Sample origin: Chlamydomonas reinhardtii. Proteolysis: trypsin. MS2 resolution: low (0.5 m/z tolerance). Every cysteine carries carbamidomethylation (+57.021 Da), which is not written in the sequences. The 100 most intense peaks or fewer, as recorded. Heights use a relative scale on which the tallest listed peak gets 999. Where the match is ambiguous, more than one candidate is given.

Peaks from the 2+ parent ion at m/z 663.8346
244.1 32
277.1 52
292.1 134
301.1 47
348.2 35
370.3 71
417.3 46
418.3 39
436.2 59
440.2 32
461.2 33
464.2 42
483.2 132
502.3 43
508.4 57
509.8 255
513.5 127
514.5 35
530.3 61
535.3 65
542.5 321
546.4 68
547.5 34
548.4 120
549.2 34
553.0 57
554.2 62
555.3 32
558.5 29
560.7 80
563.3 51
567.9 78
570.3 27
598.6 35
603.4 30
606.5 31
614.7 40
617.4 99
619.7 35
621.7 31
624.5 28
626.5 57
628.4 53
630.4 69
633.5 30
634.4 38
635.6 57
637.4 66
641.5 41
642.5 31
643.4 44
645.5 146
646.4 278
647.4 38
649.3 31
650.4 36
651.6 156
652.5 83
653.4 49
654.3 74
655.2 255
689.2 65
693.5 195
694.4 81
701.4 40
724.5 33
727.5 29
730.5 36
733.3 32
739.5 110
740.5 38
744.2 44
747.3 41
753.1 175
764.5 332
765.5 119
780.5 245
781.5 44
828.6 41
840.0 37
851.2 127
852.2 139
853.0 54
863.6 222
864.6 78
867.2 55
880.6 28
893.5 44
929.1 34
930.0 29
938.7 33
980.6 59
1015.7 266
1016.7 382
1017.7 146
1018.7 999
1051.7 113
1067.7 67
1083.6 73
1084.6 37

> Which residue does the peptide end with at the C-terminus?
Arginine, i.e. R.

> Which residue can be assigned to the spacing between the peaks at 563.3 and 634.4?
The separation is 71.1, consistent with alanine (A) at residue mass 71.0.

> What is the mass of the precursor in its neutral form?
Using (m/z − 1.00728) × 2, the mass is 1325.655 Da.

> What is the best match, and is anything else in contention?
GWGYVAFENKR
Confidence: firm

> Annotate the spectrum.
417.3 = y3, 546.4 = y4, 693.5 = y5, 764.5 = y6, 863.6 = y7, 1083.6 = y9, 542.5 = y9²⁺, 244.1 = b2, 301.1 = b3, 464.2 = b4, 563.3 = b5, 634.4 = b6, 436.2 = a4, 655.2 = precursor-H2O²⁺, 694.4 = y5+i, 765.5 = y6+i, 864.6 = y7+i, 1084.6 = y9+i

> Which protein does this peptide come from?
RRM domain-containing protein (CHLRE_09g395436v5, A0A2K3DEI3), residues 131 to 141.

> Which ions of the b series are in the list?
b2, b3, b4, b5 and b6.

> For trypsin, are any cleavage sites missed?
missed=1; after K10.

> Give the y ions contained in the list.
y3, y4, y5, y6, y7 and y9.